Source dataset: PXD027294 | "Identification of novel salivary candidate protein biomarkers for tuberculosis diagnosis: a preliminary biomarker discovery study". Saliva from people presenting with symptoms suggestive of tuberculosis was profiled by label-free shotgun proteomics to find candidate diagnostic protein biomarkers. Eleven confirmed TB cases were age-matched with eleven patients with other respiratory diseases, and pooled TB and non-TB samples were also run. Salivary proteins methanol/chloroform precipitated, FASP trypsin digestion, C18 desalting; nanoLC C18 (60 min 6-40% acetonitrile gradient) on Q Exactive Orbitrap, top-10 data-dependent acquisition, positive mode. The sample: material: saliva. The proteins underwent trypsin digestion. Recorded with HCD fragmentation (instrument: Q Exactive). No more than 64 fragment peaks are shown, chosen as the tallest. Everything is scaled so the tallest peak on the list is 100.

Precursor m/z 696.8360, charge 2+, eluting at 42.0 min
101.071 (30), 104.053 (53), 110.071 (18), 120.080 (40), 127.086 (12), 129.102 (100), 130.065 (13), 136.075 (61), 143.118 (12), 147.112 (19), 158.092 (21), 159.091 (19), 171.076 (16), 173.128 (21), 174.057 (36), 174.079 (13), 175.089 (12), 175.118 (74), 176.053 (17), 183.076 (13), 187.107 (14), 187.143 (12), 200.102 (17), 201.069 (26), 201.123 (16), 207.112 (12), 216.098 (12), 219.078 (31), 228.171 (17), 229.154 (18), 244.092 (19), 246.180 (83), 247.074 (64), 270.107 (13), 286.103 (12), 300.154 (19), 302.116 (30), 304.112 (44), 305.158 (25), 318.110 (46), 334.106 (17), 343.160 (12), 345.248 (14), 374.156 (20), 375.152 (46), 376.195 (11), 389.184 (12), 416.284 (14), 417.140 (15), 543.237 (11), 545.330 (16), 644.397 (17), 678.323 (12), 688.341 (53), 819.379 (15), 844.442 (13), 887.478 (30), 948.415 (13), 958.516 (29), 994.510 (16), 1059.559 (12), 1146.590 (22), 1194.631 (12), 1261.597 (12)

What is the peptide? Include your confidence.
MDSTANEVEAVKV
Chance of being right: 0.99

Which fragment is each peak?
{"y2": 246.180, "y3": 345.248, "y4": 416.284, "y5": 545.330, "y6": 644.397, "y8": 887.478, "y9": 958.516, "y10": 1059.559, "y11": 1146.590, "b2": 247.074, "b3": 334.106, "y2-H2O": 228.171, "y2-NH3": 229.154, "b4-H2O": 417.140, "a2": 219.078, "internal DST-H2O": 286.103, "internal VEA": 300.154, "internal DST": 304.112, "internal NEV": 343.160, "internal DSTA": 375.152, "imm. M": 104.053}